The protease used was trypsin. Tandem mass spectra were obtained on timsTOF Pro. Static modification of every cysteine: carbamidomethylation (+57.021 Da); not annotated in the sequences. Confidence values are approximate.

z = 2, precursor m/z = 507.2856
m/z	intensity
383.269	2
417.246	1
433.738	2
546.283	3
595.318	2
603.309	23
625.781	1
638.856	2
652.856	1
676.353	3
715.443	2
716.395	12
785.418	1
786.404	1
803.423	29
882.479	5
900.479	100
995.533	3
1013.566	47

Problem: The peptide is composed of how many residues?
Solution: Length: 9 residues.

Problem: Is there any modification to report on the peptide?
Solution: Nope.

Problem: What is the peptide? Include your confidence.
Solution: IPSLGELER
P(correct): 0.99

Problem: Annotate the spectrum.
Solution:
y3: 417.246
y4: 546.283
y5: 603.309
y6: 716.395
y7-H2O: 785.418
y7-NH3: 786.404
y7: 803.423
y8-H2O: 882.479
y8: 900.479
prec: 1013.566

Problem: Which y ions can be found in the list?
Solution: y3, y4, y5, y6, y7 and y8.

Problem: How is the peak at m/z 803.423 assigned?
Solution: That peak, m/z 803.423, is y7: the last 7 residues (SLGELER), charge 1+.

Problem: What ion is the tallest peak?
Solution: The annotation at m/z 900.479 is y8, which stands for the last 8 residues (PSLGELER), charge 1+.